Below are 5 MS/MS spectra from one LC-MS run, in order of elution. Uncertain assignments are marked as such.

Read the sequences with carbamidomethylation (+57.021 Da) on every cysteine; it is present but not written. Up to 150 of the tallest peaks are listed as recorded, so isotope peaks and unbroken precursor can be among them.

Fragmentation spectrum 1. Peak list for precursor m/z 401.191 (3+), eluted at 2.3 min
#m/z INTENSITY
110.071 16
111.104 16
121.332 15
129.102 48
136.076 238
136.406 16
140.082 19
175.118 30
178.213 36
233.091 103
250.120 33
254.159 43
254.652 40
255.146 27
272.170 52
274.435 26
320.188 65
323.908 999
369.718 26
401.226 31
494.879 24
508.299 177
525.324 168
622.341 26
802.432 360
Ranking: none found

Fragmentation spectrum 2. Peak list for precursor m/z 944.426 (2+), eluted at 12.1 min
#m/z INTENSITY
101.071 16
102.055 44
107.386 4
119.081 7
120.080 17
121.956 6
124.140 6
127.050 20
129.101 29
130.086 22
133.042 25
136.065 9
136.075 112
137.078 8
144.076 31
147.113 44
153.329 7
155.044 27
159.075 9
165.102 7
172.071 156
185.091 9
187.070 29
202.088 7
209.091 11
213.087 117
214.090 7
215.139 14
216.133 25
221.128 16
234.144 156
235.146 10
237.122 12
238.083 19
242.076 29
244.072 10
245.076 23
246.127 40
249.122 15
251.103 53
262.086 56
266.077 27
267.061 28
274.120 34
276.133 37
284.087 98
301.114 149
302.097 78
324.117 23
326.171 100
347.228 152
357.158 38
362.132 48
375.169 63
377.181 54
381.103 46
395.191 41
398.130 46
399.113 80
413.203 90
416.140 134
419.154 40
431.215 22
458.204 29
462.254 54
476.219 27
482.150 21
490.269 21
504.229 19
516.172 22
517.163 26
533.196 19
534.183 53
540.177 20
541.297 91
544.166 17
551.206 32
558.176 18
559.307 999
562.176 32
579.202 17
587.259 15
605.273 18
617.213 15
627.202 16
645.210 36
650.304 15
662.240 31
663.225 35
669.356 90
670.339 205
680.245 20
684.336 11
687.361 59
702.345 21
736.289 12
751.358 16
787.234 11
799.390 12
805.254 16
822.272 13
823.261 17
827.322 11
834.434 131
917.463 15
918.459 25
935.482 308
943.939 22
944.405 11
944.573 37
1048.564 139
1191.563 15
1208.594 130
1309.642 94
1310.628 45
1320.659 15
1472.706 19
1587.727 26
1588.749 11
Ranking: unidentified

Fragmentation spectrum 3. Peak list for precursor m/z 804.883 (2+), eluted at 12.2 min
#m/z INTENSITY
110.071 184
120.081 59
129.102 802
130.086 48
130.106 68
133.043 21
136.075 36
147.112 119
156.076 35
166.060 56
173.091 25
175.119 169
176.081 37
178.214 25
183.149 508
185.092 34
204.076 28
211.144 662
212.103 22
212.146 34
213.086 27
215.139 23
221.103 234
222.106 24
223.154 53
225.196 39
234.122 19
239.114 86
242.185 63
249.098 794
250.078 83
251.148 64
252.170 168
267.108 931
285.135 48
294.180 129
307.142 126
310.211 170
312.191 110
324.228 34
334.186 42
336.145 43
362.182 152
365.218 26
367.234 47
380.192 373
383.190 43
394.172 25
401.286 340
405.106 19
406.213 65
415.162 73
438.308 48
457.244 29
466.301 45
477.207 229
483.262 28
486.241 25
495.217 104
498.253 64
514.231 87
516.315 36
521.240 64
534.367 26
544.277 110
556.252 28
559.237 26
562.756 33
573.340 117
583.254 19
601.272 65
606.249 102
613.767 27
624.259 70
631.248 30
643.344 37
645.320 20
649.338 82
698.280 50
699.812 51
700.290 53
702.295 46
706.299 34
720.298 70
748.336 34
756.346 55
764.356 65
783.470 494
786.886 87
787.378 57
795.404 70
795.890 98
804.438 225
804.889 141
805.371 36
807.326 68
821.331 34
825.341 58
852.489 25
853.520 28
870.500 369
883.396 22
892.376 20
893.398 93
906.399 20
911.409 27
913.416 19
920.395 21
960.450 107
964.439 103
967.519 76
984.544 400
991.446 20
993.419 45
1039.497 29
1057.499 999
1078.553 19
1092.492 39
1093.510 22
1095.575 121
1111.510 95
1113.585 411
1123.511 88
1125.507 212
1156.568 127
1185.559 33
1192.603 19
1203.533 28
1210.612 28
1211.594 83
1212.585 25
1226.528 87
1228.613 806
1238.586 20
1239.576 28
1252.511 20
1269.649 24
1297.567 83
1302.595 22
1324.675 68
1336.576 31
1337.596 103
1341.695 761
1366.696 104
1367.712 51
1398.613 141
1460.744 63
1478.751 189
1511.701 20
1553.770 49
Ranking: no confident match
Seems to contain ions of: EHLDENSPLGDLLR/2 at m/z 804.41, with 175.12 = y1; 267.11 = b2; 380.19 = b3; 401.29 = y3; 495.22 = b4; 516.32 = y4; 573.34 = y5; 624.26 = b5; 783.47 = y7; 825.34 = b7; 870.50 = y8; 984.54 = y9; 1092.49 = b10; 1113.59 = y10; 1228.61 = y11; 1341.70 = y12; 1478.75 = y13

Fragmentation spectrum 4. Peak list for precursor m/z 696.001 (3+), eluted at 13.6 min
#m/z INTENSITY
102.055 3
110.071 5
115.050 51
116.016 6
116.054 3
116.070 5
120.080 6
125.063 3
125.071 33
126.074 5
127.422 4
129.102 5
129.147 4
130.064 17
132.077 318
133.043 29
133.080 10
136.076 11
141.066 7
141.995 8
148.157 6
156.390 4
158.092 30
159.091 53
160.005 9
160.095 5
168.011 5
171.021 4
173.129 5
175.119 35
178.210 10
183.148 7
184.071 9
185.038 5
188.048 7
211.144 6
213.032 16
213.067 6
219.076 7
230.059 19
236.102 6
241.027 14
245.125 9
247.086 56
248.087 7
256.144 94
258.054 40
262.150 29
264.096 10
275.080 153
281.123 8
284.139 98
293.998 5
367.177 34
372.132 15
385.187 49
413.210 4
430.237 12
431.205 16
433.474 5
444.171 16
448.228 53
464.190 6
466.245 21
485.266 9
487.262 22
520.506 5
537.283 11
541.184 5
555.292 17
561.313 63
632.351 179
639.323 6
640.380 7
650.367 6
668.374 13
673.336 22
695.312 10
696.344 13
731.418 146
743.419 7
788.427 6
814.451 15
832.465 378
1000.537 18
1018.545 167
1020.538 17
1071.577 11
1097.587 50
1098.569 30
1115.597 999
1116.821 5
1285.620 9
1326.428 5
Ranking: no reliable match

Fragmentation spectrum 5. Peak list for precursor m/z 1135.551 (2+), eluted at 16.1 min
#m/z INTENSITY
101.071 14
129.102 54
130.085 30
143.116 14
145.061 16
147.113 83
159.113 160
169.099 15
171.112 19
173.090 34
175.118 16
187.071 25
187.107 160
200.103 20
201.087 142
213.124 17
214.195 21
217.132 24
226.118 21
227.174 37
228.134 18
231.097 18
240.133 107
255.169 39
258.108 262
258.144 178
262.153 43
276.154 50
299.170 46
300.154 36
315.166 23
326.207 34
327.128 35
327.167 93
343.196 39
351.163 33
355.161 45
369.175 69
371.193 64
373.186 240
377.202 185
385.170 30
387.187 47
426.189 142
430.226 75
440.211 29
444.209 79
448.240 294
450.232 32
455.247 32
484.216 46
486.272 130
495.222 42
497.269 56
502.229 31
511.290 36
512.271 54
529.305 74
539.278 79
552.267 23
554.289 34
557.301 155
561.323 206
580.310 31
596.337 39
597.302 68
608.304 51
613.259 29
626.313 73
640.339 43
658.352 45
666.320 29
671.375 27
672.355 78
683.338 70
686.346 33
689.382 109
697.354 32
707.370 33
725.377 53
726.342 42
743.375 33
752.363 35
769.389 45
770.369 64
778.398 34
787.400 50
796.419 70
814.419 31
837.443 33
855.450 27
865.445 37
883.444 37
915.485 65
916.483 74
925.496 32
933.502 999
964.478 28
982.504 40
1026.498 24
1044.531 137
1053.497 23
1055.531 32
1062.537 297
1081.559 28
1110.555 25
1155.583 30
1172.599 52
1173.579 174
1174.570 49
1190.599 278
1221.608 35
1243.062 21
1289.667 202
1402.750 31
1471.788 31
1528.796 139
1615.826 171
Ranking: no confident match

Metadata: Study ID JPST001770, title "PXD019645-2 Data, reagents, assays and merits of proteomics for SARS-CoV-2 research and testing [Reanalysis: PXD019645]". The peptides result from digestion with trypsin. Run on Orbitrap Fusion Lumos.